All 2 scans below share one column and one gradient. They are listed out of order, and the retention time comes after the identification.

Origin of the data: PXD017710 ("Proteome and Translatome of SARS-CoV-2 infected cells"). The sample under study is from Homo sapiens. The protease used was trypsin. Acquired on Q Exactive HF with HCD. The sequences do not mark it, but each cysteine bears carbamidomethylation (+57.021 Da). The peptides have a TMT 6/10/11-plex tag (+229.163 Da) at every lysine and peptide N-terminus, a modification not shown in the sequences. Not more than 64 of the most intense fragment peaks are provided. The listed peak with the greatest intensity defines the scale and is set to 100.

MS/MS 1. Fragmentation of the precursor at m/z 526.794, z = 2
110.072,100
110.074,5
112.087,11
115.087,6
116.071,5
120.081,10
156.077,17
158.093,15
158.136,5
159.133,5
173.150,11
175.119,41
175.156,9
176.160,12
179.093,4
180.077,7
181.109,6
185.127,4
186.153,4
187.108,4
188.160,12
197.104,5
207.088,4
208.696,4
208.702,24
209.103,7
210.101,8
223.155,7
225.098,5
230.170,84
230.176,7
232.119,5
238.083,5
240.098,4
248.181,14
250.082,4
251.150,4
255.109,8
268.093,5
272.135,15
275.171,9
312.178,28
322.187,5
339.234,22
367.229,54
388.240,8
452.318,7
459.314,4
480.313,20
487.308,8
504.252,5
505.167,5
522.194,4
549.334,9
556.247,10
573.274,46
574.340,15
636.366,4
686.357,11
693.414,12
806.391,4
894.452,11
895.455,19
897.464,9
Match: HLS[Dehydrated]SQNR
ID confidence: good
Next best: none
Annotated peaks:
110.072  H immonium
112.087  R-17 immonium
158.093  y1-17
175.119  y1
230.170  cleaved tag
272.135  y2-17
339.234  a1
367.229  b1
452.318  a2
480.313  b2
504.252  y4
549.334  b3
556.247  y5-17
573.274  y5
636.366  b4
686.357  y6
Elution time: 9.8 minutes

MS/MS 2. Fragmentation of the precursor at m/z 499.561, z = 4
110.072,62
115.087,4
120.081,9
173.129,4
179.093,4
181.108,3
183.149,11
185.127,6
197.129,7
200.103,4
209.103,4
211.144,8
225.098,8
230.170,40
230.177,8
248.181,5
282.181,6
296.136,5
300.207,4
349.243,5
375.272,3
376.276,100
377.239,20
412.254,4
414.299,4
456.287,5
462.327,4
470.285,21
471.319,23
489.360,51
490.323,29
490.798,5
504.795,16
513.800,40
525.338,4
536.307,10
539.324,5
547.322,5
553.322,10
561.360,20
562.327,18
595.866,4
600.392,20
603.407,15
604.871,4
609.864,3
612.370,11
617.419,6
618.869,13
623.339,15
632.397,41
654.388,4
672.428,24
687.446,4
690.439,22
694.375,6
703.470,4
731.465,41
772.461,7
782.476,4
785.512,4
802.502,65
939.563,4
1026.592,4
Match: FLAAVAHSPLAAQLK
ID confidence: firm
Next best: none
Annotated peaks:
110.072  H immonium
120.081  F immonium
181.108  int AH-28
183.149  int PL-28
185.127  int LA
200.103  int AQ
209.103  int AH
211.144  int PL
225.098  int HS
230.170  cleaved tag
282.181  int PLA
296.136  int AHS
349.243  a1
376.276  y1
377.239  b1
462.327  a2
470.285  b7^2+
489.360  y2
490.323  b2
504.795  b8-18^2+
513.800  b8^2+
553.322  b9-18^2+
561.360  b3
562.327  b9^2+
600.392  y3-17
609.864  b10-18^2+
617.419  y3
618.869  b10^2+
632.397  b4
654.388  b11^2+
703.470  a5
731.465  b5
802.502  b6
939.563  b7
1026.592  b8
Elution time: 110.8 minutes